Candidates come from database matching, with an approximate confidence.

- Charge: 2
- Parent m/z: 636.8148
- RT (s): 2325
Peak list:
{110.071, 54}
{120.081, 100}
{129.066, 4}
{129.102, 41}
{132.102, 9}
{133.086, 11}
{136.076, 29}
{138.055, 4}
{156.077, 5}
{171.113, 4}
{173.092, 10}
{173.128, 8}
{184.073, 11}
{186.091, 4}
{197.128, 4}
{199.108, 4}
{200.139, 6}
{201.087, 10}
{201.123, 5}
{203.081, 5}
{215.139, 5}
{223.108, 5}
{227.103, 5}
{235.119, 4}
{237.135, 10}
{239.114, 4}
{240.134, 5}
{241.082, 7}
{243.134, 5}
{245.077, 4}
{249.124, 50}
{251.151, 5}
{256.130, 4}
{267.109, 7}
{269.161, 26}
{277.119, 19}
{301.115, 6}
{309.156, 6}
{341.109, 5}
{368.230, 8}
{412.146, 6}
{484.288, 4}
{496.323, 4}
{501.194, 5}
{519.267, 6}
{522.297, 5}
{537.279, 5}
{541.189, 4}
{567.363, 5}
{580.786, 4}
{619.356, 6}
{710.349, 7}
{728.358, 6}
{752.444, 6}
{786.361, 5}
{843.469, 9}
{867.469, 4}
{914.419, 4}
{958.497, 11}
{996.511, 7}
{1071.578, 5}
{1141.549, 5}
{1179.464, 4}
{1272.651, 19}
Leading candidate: FEEDNAAKVHL (very strong)
PTMs: none; Formula: C56H85N15O19; Mass error: +0.3 ppm; Protein match: Pre-mRNA-splicing factor ATP-dependent RNA helicase PRP16 (DHX38, Q92620); Residues whose order the peaks leave open: F1-E2, N5-A6
Ions assigned: 120.081 -> Imm-F, 110.071 -> Imm-H, 249.124 -> a(2), 269.161 -> y(2), 277.119 -> b(2), 237.135 -> internal VH, 132.102 -> y(1), 368.230 -> y(3), 996.511 -> y(9), 752.444 -> y(7), 200.139 -> internal AK, 301.115 -> internal DNA, 567.363 -> y(5), 251.151 -> y(2)-H2O, 245.077 -> internal ED, 496.323 -> y(4), 867.469 -> y(8)

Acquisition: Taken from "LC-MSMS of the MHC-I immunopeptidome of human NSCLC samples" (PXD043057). Taxonomy: Homo sapiens. The sample: material: lung tumor tissue; clinical group: non-small cell lung carcinoma; extract: MHC class I immunoprecipitation (W6/32), eluted peptides. Protease digestion: not performed. Mass spectrometer used: orbitrap.